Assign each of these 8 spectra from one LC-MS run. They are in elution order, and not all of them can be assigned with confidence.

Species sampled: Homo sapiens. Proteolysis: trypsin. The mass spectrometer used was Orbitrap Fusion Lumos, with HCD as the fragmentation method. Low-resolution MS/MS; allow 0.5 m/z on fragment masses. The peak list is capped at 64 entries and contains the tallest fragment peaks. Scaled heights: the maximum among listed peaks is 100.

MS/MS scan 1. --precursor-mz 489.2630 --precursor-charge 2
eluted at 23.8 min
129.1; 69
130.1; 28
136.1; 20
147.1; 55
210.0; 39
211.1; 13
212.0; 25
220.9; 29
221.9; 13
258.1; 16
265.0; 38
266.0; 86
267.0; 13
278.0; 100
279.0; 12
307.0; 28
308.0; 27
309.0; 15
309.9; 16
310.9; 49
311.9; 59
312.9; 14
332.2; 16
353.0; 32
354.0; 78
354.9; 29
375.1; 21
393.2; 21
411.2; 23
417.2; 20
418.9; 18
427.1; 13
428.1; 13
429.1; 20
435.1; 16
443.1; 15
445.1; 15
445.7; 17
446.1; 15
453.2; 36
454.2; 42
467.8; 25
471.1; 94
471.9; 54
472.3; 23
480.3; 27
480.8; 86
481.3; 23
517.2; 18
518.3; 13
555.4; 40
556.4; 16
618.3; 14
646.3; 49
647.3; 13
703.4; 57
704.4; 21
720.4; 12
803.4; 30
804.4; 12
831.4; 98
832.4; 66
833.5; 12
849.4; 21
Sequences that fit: {"QEGVRNFK": "25%", "(carb)-NRPGVYTK": "15%"}
The fragments do not clearly separate these candidates.
Ions assigned, taking the likeliest candidate: y1-H2O at 129.1 | y1 at 147.1 | b2 at 258.1 | y5(2+) at 332.2 | precursor-H2O(2+) at 480.3 | y6 at 720.4 | b7 at 831.4 | b7 13C at 832.4 | y7 at 849.4

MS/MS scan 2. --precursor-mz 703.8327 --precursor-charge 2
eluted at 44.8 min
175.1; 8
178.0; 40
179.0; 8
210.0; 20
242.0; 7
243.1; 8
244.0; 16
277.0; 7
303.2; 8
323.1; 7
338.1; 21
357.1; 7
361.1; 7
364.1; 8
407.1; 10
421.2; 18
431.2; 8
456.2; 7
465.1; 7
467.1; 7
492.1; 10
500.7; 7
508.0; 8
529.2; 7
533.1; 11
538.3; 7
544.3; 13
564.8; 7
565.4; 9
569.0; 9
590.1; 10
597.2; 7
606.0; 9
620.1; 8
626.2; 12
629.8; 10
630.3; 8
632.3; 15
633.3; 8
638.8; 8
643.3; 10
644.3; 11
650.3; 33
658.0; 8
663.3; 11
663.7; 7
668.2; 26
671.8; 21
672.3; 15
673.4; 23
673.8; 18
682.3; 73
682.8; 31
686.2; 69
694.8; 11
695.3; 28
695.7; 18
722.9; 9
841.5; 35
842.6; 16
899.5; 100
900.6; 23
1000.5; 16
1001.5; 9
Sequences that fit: {"(carb)-SEM(ox)TPEELQKR": "85%"}
Formula: C56H95N17O23S
Calculated mass: 1405.6507 Da
Cleavages seen: 8 of 10
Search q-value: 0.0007
Protein match: Small nuclear ribonucleoprotein Sm D2 (SNRPD2, P62316)
Protein's organism: Homo sapiens
Ions assigned: y1 at 175.1 | b2-H2O at 242.0 | y2 at 303.2 | b3 at 407.1 | y3 at 431.2 | y8(2+) at 500.7 | b4 at 508.0 | y4 at 544.3 | y10(2+) at 638.8 | y5 at 673.4 | precursor-H2O(2+) at 694.8 | y7 at 899.5 | y7 13C at 900.6 | y8 at 1000.5 | y8 13C at 1001.5

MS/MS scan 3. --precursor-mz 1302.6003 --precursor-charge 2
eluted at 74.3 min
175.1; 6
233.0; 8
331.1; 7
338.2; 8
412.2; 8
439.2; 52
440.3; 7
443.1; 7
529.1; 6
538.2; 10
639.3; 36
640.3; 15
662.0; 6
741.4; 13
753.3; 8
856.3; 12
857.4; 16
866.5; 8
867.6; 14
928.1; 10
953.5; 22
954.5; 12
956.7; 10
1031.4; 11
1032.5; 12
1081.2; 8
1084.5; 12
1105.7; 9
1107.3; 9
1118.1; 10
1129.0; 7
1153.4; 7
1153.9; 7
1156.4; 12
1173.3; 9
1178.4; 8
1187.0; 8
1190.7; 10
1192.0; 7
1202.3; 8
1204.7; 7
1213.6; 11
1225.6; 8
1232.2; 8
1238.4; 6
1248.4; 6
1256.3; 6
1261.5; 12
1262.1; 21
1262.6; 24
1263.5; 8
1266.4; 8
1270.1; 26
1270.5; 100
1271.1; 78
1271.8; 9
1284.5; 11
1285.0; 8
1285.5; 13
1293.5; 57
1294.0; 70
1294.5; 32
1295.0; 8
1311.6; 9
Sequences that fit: {"GKLIEAEDNM(ox)NC(cam)QMSNITVTYR isolated at M+1": "80%", "GKLIEAEDNMNC(cam)QM(ox)SNITVTYR isolated at M+1": "20%"}
The peaks do not settle the modification site.
Protein match: Small nuclear ribonucleoprotein Sm D3 (SNRPD3, P62318)
Protein's organism: Homo sapiens
Ions assigned, taking the likeliest candidate: y1 at 175.1 | y2 at 338.2 | b4 at 412.2 | y3 at 439.2 | y3 13C at 440.3 | y4 at 538.2 | y5 at 639.3 | y5 13C at 640.3 | b7 at 741.4 | b8 at 856.3 | y7 at 866.5 | y8 at 953.5 | y8 13C at 954.5 | y9 at 1084.5 | b11-H2O at 1213.6 | precursor-H2O(2+) at 1293.5 | precursor-NH3(2+) at 1294.0

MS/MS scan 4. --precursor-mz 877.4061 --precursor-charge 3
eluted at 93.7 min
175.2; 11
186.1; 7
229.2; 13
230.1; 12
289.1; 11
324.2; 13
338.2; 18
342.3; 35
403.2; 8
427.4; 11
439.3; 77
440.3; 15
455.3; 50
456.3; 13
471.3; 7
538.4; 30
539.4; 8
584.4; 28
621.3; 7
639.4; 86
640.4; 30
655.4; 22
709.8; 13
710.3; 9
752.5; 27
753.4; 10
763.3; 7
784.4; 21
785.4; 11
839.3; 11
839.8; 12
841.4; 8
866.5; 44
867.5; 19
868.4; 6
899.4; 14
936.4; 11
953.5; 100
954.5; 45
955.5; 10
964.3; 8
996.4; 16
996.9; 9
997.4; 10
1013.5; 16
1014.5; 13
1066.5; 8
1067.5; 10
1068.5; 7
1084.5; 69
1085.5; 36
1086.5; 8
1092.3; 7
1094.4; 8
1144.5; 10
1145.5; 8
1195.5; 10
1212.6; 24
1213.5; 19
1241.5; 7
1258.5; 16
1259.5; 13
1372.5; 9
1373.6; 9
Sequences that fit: {"(carb)-GKLIEAEDNMNC(cam)QMSNITVTYR": "50%"}
Ions assigned: y1 at 175.2 | b2 at 229.2 | b3-H2O at 324.2 | y2 at 338.2 | b3 at 342.3 | y3 at 439.3 | y3 13C at 440.3 | b4 at 455.3 | b4 13C at 456.3 | y4 at 538.4 | y4 13C at 539.4 | b5 at 584.4 | y5 at 639.4 | y5 13C at 640.4 | b6 at 655.4 | b12(2+) at 709.8 | y6 at 752.5 | y6 13C at 753.4 | b7 at 784.4 | b7 13C at 785.4 | b14(2+) at 839.8 | y7 at 866.5 | y7 13C at 867.5 | b8 at 899.4 | y8-NH3 at 936.4 | y8 at 953.5 | y8 13C at 954.5 | b17(2+) at 996.9 | b9 at 1013.5 | b9 13C at 1014.5 | y9-H2O at 1066.5 | y9-NH3 at 1067.5 | y9-NH3 13C at 1068.5 | y9 at 1084.5 | y9 13C at 1085.5 | b10 at 1144.5 | b10 13C at 1145.5 | y10-NH3 at 1195.5 | y10 at 1212.6 | y10 13C at 1213.5 | b11-NH3 at 1241.5 | b11 at 1258.5 | b11 13C at 1259.5 | y11 at 1372.5 | y11 13C at 1373.6

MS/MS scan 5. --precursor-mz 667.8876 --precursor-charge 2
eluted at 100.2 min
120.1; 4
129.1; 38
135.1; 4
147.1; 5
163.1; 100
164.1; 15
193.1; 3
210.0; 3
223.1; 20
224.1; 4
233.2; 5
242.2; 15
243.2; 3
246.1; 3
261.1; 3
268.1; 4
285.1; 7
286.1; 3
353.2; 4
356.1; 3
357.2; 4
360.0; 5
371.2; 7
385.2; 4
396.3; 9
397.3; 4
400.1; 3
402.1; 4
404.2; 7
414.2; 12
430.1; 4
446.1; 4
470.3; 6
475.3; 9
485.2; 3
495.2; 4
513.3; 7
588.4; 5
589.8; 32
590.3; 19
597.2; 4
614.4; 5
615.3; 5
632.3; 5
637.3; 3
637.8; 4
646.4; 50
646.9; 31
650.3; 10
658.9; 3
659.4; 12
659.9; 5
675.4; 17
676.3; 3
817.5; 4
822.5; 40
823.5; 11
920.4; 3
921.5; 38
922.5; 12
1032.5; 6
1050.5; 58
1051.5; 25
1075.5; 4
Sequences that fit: {"(carb)-LKEVFSIAGTVK": "85%"}
Formula: C61H103N15O18
Calculated mass: 1333.7606 Da
Cleavages seen: 10 of 11
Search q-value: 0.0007
Protein match: Myelin expression factor 2 (MYEF2, Q9P2K5)
Protein's organism: Homo sapiens
Ions assigned: Imm-F at 120.1 | a1 at 129.1 | y1 at 147.1 | y2 at 246.1 | b2-NH3 at 268.1 | b2 at 285.1 | b3-H2O at 396.3 | y4 at 404.2 | b3 at 414.2 | y5 at 475.3 | a4 at 485.2 | b4-H2O at 495.2 | b4 at 513.3 | y6 at 588.4 | y11(2+) at 589.8 | a5 at 632.3 | precursor-H2O(2+) at 658.9 | y7 at 675.4 | y7 13C at 676.3 | y8 at 822.5 | y8 13C at 823.5 | y9 at 921.5 | y9 13C at 922.5 | y10-H2O at 1032.5 | y10 at 1050.5 | y10 13C at 1051.5

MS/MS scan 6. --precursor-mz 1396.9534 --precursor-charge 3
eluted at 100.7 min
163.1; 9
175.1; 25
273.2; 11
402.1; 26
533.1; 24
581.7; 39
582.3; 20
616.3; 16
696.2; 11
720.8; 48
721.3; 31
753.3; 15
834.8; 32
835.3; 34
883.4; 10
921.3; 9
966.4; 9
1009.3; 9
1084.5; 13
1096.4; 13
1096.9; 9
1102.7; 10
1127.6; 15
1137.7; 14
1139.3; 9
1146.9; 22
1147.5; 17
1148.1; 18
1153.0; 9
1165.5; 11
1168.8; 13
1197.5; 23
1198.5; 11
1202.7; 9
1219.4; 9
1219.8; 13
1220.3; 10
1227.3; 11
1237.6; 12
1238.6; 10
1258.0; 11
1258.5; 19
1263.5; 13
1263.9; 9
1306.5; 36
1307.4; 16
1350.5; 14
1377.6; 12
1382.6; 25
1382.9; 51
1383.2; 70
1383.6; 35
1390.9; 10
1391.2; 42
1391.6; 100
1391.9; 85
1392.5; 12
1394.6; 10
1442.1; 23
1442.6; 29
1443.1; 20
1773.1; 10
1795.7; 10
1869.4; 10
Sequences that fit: {"(carb)-SAAEMYGSVTEHPSPSPLLSSSFDLDYDFQRDYYDR": "40%"}
Ions assigned: y1 at 175.1 | b3 at 273.2 | b4 at 402.1 | b5 at 533.1 | y8(2+) at 581.7 | y4 at 616.3 | b6 at 696.2 | y10(2+) at 720.8 | b7 at 753.3 | y12(2+) at 835.3 | b9-H2O at 921.3 | y15(2+) at 1009.3 | y27(3+) at 1084.5 | y17(2+) at 1096.4 | y18(2+) at 1153.0 | y30(3+) at 1165.5 | y31(3+) at 1219.8 | y20(2+) at 1258.5 | y32(3+) at 1263.5 | b12 at 1306.5 | b12 13C at 1307.4 | y22(2+) at 1350.5 | precursor-H2O(3+) at 1391.2 | y24(2+) at 1442.6

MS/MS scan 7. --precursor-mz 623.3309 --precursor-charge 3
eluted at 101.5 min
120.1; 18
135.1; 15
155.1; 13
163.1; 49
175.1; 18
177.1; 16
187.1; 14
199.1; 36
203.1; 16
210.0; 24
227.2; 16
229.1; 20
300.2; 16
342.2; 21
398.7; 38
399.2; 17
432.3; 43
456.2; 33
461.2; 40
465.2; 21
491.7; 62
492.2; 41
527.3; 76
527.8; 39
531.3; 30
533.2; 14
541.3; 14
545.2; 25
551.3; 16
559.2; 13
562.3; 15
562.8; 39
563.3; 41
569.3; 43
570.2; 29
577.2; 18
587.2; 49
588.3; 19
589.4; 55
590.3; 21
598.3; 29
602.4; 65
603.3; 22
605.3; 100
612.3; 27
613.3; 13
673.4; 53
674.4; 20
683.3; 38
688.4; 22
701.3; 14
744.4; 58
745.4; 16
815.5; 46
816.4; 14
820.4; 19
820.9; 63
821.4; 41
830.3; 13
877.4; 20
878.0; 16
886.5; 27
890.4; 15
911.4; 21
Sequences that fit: {"(carb)-HAAAAFALDAAAAAAVGLSR": "40%"}
Ions assigned: Imm-F at 120.1 | y1 at 175.1 | b7(2+) at 342.2 | b8(2+) at 398.7 | y4 at 432.3 | b9(2+) at 456.2 | b5 at 465.2 | b10(2+) at 491.7 | b11(2+) at 527.3 | y5 at 531.3 | b12(2+) at 563.3 | b13(2+) at 598.3 | y6 at 602.4 | y6 13C at 603.3 | b6 at 612.3 | b6 13C at 613.3 | y7 at 673.4 | y7 13C at 674.4 | b7 at 683.3 | y8 at 744.4 | y8 13C at 745.4 | y9 at 815.5 | y9 13C at 816.4 | y10 at 886.5 | b9 at 911.4

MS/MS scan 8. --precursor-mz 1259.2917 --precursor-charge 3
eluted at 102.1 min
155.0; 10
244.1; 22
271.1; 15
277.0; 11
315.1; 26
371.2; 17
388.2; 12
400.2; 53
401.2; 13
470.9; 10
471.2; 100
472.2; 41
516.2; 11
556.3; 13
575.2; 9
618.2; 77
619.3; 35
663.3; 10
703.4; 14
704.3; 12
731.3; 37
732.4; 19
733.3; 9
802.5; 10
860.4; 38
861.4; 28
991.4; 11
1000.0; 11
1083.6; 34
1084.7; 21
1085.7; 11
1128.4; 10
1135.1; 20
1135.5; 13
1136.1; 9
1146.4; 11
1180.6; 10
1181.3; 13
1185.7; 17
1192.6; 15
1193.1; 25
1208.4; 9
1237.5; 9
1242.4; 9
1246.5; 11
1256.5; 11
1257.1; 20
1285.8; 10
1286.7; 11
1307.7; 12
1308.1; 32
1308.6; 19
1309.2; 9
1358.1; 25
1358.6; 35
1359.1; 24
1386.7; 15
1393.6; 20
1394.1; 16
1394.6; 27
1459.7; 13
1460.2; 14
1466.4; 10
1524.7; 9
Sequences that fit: {"(carb)-INEAFIEMATTEDAQAAVDYYTTTPALVFGKPVR": "90%"}
Formula: C169H259N41O55S
Calculated mass: 3774.8451 Da
Cleavages seen: 18 of 33
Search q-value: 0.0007
Protein match: Matrin-3 (MATR3, P43243)
Protein's organism: Homo sapiens
Ions assigned: b2 at 271.1 | y3 at 371.2 | b3 at 400.2 | b3 13C at 401.2 | b4 at 471.2 | b4 13C at 472.2 | y5 at 556.3 | b5 at 618.2 | b5 13C at 619.3 | y6 at 703.4 | b6 at 731.3 | b6 13C at 732.4 | y7 at 802.5 | b7 at 860.4 | b8 at 991.4 | y18(2+) at 1000.0 | y10 at 1083.6 | y10 13C at 1084.7 | y21(2+) at 1135.1 | a10 at 1135.5 | b10-NH3 at 1146.4 | y22(2+) at 1192.6 | b22(2+) or b11-H2O at 1246.5 | y23(2+) at 1257.1 | y12 at 1285.8 | y25(2+) at 1358.1 | y13 or b25-H2O(2+) at 1386.7 | b12 at 1393.6